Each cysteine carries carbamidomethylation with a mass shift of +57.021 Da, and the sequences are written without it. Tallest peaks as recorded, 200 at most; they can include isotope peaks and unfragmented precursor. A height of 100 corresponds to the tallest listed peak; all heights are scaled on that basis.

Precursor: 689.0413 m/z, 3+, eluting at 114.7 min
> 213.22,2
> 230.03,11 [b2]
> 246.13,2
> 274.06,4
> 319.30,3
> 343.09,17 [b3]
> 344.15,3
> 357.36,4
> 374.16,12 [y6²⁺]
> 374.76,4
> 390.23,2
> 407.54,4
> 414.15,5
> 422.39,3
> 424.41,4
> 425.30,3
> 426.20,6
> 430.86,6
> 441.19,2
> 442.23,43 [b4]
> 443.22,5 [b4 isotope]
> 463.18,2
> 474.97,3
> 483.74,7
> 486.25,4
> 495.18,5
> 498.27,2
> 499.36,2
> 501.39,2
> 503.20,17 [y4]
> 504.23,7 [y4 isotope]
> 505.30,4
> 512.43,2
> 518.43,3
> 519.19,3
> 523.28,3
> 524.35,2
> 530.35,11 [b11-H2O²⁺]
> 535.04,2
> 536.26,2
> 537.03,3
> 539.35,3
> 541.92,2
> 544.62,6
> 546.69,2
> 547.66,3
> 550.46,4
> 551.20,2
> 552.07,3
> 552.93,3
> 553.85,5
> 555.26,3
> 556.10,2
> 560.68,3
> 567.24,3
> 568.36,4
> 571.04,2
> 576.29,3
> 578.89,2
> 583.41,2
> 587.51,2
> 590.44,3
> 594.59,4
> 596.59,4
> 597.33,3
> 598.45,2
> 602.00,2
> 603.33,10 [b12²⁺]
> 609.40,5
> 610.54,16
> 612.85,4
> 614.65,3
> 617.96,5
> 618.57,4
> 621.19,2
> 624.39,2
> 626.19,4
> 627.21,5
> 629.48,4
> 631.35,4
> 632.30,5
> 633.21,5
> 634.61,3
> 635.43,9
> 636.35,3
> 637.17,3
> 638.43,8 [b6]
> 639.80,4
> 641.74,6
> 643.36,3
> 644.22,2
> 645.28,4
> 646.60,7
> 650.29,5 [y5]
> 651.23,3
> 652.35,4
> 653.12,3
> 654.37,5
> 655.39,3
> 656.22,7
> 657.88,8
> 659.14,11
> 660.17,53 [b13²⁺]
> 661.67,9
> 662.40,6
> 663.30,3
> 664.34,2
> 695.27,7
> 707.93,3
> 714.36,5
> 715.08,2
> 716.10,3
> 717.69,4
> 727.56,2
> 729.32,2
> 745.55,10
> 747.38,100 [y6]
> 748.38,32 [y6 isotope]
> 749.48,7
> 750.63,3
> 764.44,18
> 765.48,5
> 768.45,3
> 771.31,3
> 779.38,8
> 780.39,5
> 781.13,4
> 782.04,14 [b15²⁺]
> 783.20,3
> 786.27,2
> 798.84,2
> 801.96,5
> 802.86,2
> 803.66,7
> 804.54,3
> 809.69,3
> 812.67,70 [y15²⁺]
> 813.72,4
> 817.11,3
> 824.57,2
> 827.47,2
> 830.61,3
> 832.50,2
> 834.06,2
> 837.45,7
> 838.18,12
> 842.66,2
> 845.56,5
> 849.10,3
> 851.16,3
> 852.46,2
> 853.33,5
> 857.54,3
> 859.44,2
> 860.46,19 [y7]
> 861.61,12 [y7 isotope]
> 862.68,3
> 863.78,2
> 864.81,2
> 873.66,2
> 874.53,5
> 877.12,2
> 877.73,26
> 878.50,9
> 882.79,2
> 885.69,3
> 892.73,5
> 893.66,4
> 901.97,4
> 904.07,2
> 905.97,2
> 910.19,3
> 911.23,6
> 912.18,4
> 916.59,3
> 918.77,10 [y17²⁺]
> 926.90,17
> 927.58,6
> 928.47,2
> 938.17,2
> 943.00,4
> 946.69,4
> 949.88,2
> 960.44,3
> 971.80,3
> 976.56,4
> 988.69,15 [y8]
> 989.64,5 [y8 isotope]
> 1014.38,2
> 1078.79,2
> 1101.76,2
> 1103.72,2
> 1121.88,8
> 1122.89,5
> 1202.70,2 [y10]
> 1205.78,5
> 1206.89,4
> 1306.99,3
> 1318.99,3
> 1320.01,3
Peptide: TQLVPVGPATLQLPFPSHY - 99%
Molecular formula: C98H149N23O26
Monoisotopic mass: 2064.1044 Da
Share of listed intensity explained: 40%
Cleavages seen: 10 of 18
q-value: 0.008
Protein's organism: Gallus gallus
Order taken from the database: T1-Q2, P5-V6, G7-A9, T10-L11, P16-Y19

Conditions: The biological source of the sample is Gallus gallus. The study asks how the proteome of the hen egg vitelline membrane changes during 28 days of egg storage at 4 °C and at 20 °C. Membranes from freshly laid eggs and from stored eggs were pooled (six pools of four eggs per condition) and analysed by label-free GeLC-MS/MS in technical triplicate. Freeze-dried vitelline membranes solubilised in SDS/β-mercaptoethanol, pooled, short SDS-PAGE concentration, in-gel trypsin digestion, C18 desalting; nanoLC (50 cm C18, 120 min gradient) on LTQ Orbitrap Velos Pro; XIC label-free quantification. Proteolysis was carried out with trypsin. What were the spectra measured on? LTQ Orbitrap Velos. The fragment scans are low resolution (about ±0.5 m/z).